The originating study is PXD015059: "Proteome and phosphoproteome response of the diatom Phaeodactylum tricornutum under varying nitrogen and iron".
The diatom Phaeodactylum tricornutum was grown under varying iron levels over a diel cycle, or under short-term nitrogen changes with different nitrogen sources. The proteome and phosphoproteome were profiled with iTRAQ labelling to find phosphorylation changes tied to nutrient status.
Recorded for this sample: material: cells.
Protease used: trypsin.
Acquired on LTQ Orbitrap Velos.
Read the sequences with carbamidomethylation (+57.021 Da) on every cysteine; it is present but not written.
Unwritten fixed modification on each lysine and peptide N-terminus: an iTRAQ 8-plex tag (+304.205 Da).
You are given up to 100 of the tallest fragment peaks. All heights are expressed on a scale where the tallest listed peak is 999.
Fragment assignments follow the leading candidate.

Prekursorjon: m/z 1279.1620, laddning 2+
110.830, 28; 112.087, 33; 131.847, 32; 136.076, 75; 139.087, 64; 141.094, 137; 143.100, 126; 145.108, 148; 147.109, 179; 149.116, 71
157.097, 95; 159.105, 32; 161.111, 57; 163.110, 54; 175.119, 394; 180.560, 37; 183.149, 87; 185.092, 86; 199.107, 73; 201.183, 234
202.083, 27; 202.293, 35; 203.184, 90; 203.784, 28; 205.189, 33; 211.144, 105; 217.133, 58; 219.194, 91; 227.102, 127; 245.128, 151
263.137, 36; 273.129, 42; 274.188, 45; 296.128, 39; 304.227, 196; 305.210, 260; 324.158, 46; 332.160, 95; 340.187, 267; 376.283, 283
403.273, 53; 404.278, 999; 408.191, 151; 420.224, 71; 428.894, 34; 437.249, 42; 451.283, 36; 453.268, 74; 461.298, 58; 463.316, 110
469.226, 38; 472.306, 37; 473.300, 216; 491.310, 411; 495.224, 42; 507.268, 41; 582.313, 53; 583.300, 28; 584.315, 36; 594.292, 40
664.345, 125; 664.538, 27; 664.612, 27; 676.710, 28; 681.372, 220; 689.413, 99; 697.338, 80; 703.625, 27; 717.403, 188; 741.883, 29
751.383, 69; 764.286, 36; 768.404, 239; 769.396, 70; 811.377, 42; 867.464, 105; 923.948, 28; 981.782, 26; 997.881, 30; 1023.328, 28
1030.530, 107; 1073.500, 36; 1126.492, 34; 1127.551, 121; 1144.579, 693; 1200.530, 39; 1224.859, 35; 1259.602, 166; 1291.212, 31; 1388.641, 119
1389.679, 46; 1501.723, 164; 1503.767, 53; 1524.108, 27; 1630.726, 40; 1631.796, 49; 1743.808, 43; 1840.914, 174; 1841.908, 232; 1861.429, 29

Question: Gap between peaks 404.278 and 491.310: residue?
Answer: It works out to 87.032, which fits serine (S) (residue mass 87.032).

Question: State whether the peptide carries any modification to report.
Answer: Modifications to report: none.

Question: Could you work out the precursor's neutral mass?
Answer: Applying (m/z − 1.00728) × 2 yields 2556.309 Da.

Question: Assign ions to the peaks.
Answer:
* 112.087 = imm(R-NH3)
* 136.076 = imm(Y)
* 157.097 = int. SP-CO
* 175.119 = y1
* 183.149 = int. PL-CO
* 185.092 = int. SP
* 199.107 = int. PE-CO
* 211.144 = int. PL
* 217.133 = int. PF-CO
* 227.102 = int. PE
* 245.128 = int. PF
* 263.137 = int. YV
* 274.188 = y2
* 305.210 = tag ion
* 332.160 = int. SPF
* 340.187 = int. EPL
* 376.283 = a1
* 404.278 = b1
* 408.191 = int. PFY
* 420.224 = y3-NH3
* 437.249 = y3
* 453.268 = int. PLEL
* 463.316 = a2
* 469.226 = int. EPLE
* 473.300 = b2-H2O
* 491.310 = b2
* 495.224 = int. SPFY
* 582.313 = int. PLELE
* 584.315 = y4
* 664.345 = y5-NH3
* 681.372 = y5
* 689.413 = a4
* 697.338 = int. PLELED
* 717.403 = b4
* 751.383 = y12 2+
* 768.404 = y6
* 867.464 = y7
* 1030.530 = y8
* 1127.551 = y9-NH3
* 1144.579 = y9
* 1259.602 = y10
* 1388.641 = y11
* 1501.723 = y12
* 1840.914 = y15
* 1841.908 = y15 iso1

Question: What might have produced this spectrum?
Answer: VSPEPLELEDNYVSPFYVR, probability 0.99

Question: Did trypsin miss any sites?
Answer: There are none.